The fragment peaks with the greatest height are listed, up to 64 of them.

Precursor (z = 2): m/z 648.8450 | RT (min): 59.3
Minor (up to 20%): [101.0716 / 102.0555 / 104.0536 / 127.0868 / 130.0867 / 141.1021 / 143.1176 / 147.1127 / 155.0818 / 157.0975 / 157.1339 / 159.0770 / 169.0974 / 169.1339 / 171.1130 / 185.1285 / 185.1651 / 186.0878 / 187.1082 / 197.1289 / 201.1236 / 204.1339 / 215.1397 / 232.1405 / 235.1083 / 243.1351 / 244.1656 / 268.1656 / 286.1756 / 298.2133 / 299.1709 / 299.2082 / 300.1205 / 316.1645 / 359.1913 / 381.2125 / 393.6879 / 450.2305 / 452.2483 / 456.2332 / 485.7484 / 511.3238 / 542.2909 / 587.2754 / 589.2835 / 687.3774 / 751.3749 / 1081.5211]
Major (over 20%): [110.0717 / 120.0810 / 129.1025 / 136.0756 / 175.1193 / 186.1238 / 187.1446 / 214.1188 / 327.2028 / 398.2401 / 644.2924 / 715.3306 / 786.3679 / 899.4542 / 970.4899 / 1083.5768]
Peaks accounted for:
104.0536,Imm-M
110.0717,Imm-H
157.1339,int LA-CO
175.1193,y1
185.1285,int LA
186.1238,a2
214.1188,b2
232.1405,y2
298.2133,int LAI
299.2082,a3
327.2028,b3
381.2125,b4-NH3
393.6879,y8++
398.2401,b4
450.2305,y9++
456.2332,y4
485.7484,y10++
511.3238,b5
542.2909,y11++
587.2754,y5
644.2924,y6
715.3306,y7
786.3679,y8
899.4542,y9
970.4899,y10
1083.5768,y11
Call: NVLAIAAGMSHGR
Confidence: 99%
Runners-up: nothing close
Chemical formula: C54H93N19O16S | Monoisotopic mass: 1295.6768 Da | Precursor error: -1.1 ppm | Explained intensity: 72% | Cleavages seen: 10 of 12 | Residues the ladder does not order: N1-V2, S10-H11

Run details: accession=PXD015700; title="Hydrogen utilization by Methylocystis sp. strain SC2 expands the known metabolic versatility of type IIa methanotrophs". The sample under study is from Methylocystis hydrogenophila. Recorded for this sample: strain: SC2; material: cells. Digestion enzyme: trypsin. Source instrument: Q Exactive.